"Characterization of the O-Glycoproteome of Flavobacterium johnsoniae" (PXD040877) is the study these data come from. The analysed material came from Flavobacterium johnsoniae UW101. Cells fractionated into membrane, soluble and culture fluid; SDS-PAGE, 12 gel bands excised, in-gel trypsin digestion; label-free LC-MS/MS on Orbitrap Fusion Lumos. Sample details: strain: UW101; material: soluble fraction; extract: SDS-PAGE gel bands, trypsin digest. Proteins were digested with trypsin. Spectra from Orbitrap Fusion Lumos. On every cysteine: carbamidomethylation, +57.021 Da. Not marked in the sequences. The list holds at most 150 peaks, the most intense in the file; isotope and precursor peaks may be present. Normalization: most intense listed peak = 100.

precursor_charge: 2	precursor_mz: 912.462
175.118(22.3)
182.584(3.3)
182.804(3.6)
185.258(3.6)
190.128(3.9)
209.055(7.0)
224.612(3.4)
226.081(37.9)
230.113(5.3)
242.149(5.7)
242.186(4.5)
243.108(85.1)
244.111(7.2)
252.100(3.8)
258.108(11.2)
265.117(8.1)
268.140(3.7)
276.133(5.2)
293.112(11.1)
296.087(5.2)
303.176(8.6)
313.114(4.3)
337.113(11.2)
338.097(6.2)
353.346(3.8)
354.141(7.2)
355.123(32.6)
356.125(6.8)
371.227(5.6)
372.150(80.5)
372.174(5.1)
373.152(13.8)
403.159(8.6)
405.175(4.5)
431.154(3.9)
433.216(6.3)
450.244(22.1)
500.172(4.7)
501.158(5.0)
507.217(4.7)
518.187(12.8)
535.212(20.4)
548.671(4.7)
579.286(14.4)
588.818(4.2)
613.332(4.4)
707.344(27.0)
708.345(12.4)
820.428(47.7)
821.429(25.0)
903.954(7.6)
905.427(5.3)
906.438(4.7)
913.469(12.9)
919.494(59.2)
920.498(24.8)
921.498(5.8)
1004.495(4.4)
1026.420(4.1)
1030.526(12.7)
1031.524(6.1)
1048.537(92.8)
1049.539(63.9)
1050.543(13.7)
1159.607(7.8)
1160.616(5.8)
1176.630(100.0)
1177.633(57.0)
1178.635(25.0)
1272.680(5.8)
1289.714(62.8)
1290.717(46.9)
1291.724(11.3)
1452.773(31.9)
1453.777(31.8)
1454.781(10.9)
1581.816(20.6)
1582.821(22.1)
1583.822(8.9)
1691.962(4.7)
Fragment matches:
- 175.118: y_1
- 303.176: y_2
- 450.244: y_3
- 579.286: y_4
- 707.344: y_5
- 820.428: y_6
- 919.494: y_7
- 1048.537: y_8
- 1176.630: y_9
- 588.818: y_9²⁺
- 1289.714: y_10
- 1452.773: y_11
- 1581.816: y_12
- 243.108: b_2
- 372.150: b_3
- 535.212: b_4
- 905.427: b_7
- 1004.495: b_8
- 433.216: y_3-NH3
- 1030.526: y_8-H2O
- 1159.607: y_9-NH3
- 1272.680: y_10-NH3
- 226.081: b_2-NH3
- 354.141: b_3-H2O
- 355.123: b_3-NH3
- 518.187: b_4-NH3
- 507.217: a_4
- 903.954: precursor-NH3²⁺
- 230.113: internal QE-CO
- 242.149: internal IQ
- 242.186: internal LK
- 258.108: internal QE
- 265.117: internal EY-CO
- 276.133: internal FQ
- 293.112: internal EY
- 371.227: internal LKE
- 405.175: internal QEF
- 244.111: b_2+i
- 356.125: b_3-NH3+i
- 373.152: b_3+i
- 708.345: y_5+i
- 821.429: y_6+i
- 906.438: b_7+i
- 920.498: y_7+i
- 921.498: y_7+2i
- 1031.524: y_8-H2O+i
- 1049.539: y_8+i
- 1050.543: y_8+2i
- 1160.616: y_9-NH3+i
- 1177.633: y_9+i
- 1178.635: y_9+2i
- 1290.717: y_10+i
- 1291.724: y_10+2i
- 1453.777: y_11+i
- 1454.781: y_11+2i
- 1582.821: y_12+i
- 1583.822: y_12+2i
Potential peptides:
* NQEYLKEVIQEFQR [0.99]
PTMs: none; Chemical formula: C81H126N22O26; Protein: Pyridoxine 5'-phosphate synthase (pdxJ, A5FJ95); Residues: 110-123; Organism: Flavobacterium johnsoniae; Measured neutral mass: 1822.909 Da